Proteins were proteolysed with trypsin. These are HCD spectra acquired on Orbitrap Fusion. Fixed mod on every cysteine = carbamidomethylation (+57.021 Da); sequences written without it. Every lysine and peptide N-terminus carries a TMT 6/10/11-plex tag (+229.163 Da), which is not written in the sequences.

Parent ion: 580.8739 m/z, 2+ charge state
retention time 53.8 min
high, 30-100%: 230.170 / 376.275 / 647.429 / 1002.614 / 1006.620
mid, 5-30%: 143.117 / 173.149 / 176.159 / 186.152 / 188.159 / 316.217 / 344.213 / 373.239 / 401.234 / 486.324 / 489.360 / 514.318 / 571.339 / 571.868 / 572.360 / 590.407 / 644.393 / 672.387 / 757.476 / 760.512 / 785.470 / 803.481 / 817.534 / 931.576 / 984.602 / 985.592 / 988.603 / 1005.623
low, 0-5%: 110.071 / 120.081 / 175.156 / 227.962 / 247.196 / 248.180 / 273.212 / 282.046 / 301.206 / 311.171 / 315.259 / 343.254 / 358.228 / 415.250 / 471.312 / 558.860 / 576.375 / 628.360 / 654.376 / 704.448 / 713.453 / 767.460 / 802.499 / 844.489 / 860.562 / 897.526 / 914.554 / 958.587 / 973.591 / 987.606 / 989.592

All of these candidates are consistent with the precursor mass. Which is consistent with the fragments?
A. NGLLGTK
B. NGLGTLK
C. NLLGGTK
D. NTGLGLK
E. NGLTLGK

B - NGLGTLK.

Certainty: almost certain, 99%
Peaks accounted for: 230.170 (tag ion); 316.217 (a1); 344.213 (b1); 373.239 (a2); 376.275 (y1); 401.234 (b2); 486.324 (a3); 489.360 (y2); 514.318 (b3); 571.339 (b4); 571.868 (p-H2O++); 572.360 (p-NH3++); 590.407 (y3); 644.393 (a5); 647.429 (y4); 654.376 (b5-H2O); 672.387 (b5); 757.476 (a6); 760.512 (y5); 767.460 (b6-H2O); 785.470 (b6); 817.534 (y6)